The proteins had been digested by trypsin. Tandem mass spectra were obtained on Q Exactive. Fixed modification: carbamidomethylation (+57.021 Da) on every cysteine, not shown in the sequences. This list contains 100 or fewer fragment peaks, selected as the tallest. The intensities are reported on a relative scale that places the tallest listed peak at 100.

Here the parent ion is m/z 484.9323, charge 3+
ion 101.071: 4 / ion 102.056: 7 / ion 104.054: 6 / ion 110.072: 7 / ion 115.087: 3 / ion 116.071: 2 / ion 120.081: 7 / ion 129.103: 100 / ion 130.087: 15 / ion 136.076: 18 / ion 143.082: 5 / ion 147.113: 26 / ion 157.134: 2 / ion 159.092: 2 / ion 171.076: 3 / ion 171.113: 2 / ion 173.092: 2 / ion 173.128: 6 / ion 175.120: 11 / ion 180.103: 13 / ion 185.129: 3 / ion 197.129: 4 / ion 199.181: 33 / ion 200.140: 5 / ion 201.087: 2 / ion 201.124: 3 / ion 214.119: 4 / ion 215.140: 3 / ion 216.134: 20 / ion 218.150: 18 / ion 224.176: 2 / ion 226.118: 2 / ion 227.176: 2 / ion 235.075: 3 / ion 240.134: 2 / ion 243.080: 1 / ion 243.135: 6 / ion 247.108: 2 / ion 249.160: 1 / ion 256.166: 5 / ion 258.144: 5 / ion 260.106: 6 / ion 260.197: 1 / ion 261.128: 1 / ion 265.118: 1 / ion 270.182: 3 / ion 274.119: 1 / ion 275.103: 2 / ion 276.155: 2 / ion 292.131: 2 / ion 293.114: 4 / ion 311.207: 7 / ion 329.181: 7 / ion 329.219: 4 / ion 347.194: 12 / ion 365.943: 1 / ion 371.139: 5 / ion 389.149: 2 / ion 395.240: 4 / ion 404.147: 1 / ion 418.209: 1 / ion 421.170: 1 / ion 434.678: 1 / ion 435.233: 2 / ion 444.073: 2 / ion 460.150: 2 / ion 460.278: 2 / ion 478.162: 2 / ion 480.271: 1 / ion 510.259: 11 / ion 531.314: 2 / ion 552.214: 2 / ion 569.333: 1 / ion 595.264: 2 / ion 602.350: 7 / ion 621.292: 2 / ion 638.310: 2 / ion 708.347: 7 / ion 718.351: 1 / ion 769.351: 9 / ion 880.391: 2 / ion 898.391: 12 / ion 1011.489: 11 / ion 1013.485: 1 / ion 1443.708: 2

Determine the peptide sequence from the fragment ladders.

The precursor has m/z 484.9323 and charge 3+, which gives a neutral mass of 1451.775 Da.

Here is the y series, read from the C-terminus and starting from water plus a proton (19.018):
y1 147.113: +128.095 = K
y2 218.150: +71.037 = A
y3 347.194: +129.044 = E
y4 510.259: +163.065 = Y
y5 638.310: +128.051 = Q
y6 769.351: +131.041 = M
y7 898.391: +129.040 = E
y8 1011.489: +113.098 = L/I
From the last y ion to the intact peptide (MH+): 441.29 = a gap, not read here

Reading, N- to C-terminus: {441.29}LEMQYEAK (unresolved stretches are given as masses). L stands for leucine or isoleucine, which have the same mass.

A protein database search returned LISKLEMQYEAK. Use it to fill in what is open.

441.29: LISK, 441.295 by calculation
Whole peptide: calculated 1451.769 Da, measured 1451.775.

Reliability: 0.99
Ions assigned: 129.103 y1-H2O+; 199.181 a2+; 147.113 y1+; 218.150 y2+; 136.076 imm Y; 130.087 y1-NH3+; 347.194 y3+; 898.391 y7+; 1011.489 y8+; 510.259 y4+; 769.351 y6+; 102.056 imm E; 329.181 y3-H2O+; 311.207 int. ISK-H2O; 104.054 imm M; 200.140 y2-H2O+; 371.139 int. EMQ-H2O; 101.071 imm Q; 329.219 int. ISK; 201.124 y2-NH3+; 621.292 y5-NH3+; 880.391 y7-H2O+; 389.149 int. EMQ; 227.176 b2+; 552.214 int. EMQY; 638.310 y5+; 421.170 int. QYE